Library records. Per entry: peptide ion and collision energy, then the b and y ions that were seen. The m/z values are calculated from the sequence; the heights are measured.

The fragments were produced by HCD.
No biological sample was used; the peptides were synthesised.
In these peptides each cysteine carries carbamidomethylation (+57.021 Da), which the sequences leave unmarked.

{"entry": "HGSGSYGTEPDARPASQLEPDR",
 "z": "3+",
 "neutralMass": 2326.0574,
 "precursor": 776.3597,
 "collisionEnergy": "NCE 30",
 "mz": [175.12,195.09,282.12,339.14,426.17,584.81,589.24,620.33,726.37,747.31,790.89,841.41,869.92,876.35,951.45,994.97,1023.48,1067.00,1088.43,1095.51,1159.47,1239.64],
 "intensity": [70,420,60,20,50,90,50,1000,340,20,40,40,240,190,130,60,270,500,240,680,80,50],
 "ann": ["y1","b2","b3","b4","b5","y10++","b6","y11++","y13++","b8","y14++","y15++","y16++","b9","y17++","y18++","y19++","y20++","b11","y21++","b12","y11"]}

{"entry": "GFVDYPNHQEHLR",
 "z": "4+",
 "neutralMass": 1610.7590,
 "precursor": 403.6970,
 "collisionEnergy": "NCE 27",
 "mz": [175.12,205.10,288.20,344.18,398.53,410.21,425.26,467.24,469.90,515.76,554.30,597.29,654.81,682.36,819.42,933.46,1030.52],
 "intensity": [60,130,30,150,120,140,60,130,10,1000,70,460,370,110,110,30,50],
 "ann": ["y1","b2","y2","y8+++","y9+++","y6++","y3","y7++","y11+++","y8++","y4","y9++","y10++","y5","y6","y7","y8"]}

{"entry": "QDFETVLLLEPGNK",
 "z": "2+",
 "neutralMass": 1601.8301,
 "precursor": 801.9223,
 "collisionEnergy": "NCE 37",
 "mz": [147.11,244.09,261.16,318.18,391.16,415.23,520.20,544.27,770.44,883.52,982.59,1083.64],
 "intensity": [30,150,80,80,80,1000,20,70,60,60,20,20],
 "ann": ["y1","b2","y2","y3","b3","y4","b4","y5","y7","y8","y9","y10"]}

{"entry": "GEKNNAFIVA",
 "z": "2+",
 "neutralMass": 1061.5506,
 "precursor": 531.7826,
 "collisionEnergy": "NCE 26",
 "mz": [187.07,189.12,302.21,307.65,315.17,381.18,429.21,437.72,487.26,543.25,614.29,761.36,874.44,876.49,973.51],
 "intensity": [30,640,40,60,10,190,160,160,30,30,190,640,1000,30,30],
 "ann": ["b2","y2","y3","b6++","b3","b7++","b4","b8++","b9++","b5","b6","b7","b8","y8","b9"]}

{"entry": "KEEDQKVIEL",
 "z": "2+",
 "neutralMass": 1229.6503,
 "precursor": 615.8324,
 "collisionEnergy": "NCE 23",
 "mz": [261.14,374.23,485.76,502.21,550.29,729.45,758.37,857.44,970.52,973.52,1102.56],
 "intensity": [300,200,300,300,1000,200,200,400,600,200,300],
 "ann": ["y2","y3","b8++","b4","b9++","y6","b6","b7","b8","y8","y9"]}

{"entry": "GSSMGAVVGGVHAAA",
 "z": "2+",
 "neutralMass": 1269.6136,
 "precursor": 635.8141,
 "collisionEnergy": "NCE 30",
 "mz": [161.09,232.13,363.13,369.19,420.15,468.26,491.19,520.25,525.28,555.77,582.30,590.26,591.29,681.37,689.33,746.35,780.44,803.37,851.47,902.44,908.49,1039.50],
 "intensity": [60,20,210,430,100,30,230,160,150,140,950,230,140,1000,120,30,780,20,260,40,670,20],
 "ann": ["y2","y3","b4","y4","b5","y5","b6","b12++","y6","b13++","y7","b7","b14++","y8","b8","b9","y9","b10","y10","b11","y11","b12"]}

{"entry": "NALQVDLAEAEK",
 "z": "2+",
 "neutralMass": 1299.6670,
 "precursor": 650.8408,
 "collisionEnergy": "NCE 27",
 "mz": [147.11,186.09,276.16,299.17,347.19,427.23,476.24,501.76,526.30,547.27,558.30,593.82,641.33,660.36,754.41,775.38,825.45,874.45,1002.51,1115.59,1186.63],
 "intensity": [60,680,40,890,120,190,120,60,100,170,210,10,20,160,10,650,10,1000,990,400,10],
 "ann": ["y1","b2","y2","b3","y3","b4","y4","y9++","b5","y5","y10++","y11++","b6","y6","b7","y7","b8","y8","y9","y10","y11"]}